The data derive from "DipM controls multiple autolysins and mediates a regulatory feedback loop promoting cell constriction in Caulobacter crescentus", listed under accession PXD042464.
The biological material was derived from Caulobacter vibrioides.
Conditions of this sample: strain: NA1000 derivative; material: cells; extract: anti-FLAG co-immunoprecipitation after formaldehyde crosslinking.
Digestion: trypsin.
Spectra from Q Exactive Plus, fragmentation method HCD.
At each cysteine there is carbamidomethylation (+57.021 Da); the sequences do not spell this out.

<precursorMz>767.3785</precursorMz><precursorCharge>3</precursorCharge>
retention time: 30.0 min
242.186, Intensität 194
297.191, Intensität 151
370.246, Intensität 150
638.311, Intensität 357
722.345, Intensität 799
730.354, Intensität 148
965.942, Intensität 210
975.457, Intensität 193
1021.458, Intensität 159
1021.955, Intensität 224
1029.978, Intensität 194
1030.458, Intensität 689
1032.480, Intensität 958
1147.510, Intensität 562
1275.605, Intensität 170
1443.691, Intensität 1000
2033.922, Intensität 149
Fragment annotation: 975.457: y7 | 1032.480: y8 +G | 1147.510: y9 +D | 1275.605: y10 +K | 638.311: y10²⁺ | 1443.691: y12 +PA | 722.345: y12²⁺ | 965.942: y17²⁺ | 1029.978: y18²⁺ +Q | 242.186: b2 +IK | 370.246: b3 +Q | 1021.458: y18-NH3²⁺ | 297.191: int PAK | 1021.955: y18-NH3²⁺ isotope
Leading candidate: IKQDDASVPAKDGPFEYYTR
Posterior probability: 90%
PTMs: none
Molecular formula: C103H154N26O34
Monoisotopic mass: 2299.1121 Da
Precursor mass error: +0.7 ppm
Intensity explained: 84%
Cleavages seen: 7 of 19
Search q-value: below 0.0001
Protein: Protease II PtrB (ptrB, A0A0H3C724)
Organism: Caulobacter vibrioides
Precursor neutral mass: 2299.114 Da